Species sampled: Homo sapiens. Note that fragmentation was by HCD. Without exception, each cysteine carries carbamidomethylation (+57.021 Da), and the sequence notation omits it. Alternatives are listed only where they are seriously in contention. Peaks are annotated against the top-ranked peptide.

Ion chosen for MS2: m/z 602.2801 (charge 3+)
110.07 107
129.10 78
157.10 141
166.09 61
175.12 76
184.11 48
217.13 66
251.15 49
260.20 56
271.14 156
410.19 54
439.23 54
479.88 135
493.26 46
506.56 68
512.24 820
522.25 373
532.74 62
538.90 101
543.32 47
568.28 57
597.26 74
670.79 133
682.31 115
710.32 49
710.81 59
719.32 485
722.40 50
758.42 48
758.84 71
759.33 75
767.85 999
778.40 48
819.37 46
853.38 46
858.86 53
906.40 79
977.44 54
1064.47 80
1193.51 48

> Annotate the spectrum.
767.85 y13++
512.24 y13+++
719.32 y12++
271.14 b3
157.10 b2
670.79 y11++
682.31 y5
110.07 imm H
1064.47 y9
906.40 y7
129.10 a2
175.12 y1
759.33 y13-NH3++
597.26 y10++
758.84 y13-H2O++
532.74 y9++
710.81 y12-NH3++
410.19 y6++
977.44 y8
439.23 y3
710.32 y12-H2O++
1193.51 y10
819.37 y6
853.38 y15++

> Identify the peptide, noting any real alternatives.
VGNPPFESASHNETYR (99%)